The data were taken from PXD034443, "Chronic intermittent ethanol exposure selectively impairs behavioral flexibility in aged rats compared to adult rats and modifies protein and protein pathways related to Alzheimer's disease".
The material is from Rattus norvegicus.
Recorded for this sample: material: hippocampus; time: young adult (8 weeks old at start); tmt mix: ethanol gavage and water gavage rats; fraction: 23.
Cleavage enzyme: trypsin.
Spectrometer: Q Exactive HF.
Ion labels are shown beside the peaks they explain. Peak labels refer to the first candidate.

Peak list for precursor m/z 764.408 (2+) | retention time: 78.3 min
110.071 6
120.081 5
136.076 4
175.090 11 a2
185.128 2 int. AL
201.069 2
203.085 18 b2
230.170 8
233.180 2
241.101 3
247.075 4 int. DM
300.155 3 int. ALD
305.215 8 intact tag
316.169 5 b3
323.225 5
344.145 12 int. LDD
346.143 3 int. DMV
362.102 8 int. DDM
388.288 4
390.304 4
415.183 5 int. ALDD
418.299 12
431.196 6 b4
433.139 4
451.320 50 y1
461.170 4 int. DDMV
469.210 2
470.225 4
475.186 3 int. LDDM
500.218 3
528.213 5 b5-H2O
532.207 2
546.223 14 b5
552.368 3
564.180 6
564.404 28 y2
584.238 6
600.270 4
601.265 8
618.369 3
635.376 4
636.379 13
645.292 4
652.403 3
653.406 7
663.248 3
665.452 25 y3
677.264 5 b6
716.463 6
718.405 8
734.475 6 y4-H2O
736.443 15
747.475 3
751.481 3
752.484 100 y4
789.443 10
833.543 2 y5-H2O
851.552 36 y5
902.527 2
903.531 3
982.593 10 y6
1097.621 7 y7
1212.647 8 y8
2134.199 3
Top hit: MALDDMVSTLK[TMTpro]
Certainty: secure
Lower-ranked matches: n/a
Chemical formula: C59[13C]7H115N13[15N]2O21S2 | Cleavages seen: 9 of 10 | Source protein: T-complex protein 1 subunit gamma (Cct3, Q6P502) | Position in protein: 128-138 | Precursor neutral mass: 1526.801 Da | Residues the ladder does not order: M1-A2